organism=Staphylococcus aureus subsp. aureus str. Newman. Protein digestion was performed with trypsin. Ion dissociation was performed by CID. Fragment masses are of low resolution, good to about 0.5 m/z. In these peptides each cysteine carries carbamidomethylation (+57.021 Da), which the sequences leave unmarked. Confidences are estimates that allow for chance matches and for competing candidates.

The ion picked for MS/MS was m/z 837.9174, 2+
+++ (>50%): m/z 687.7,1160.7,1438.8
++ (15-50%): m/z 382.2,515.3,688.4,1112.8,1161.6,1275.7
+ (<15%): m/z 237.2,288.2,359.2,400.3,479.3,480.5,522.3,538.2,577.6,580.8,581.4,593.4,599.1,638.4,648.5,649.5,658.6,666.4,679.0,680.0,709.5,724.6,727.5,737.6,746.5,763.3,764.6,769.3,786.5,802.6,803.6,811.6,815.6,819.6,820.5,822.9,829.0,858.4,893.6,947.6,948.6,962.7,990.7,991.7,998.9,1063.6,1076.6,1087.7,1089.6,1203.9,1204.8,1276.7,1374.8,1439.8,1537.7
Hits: {"HVYDPTCGSGSLLLR": "99%"}
PTMs: only the fixed ones
Precursor error: +0.4 ppm
Backbone bonds with an ion: 9 of 14
Order not shown by the fragments: G8-S9, G10-L13, L14-R15
Peak annotations:
- y11+, 1160.7
- y13+, 1438.8
- b4+, 515.3
- y12+, 1275.7
- b3-H2O+, 382.2
- y13+ M+1, 1439.8
- y8+, 802.6
- y9+, 962.7
- precursor-H2O++, 829.0
- y14+, 1537.7
- y2+, 288.2
- b3+, 400.3
- y6+, 658.6
- y10+, 1063.6
- y12++, 638.4
- y12+ M+1, 1276.7
- y7-H2O+, 727.5
- b2+, 237.2
- y8+ M+1, 803.6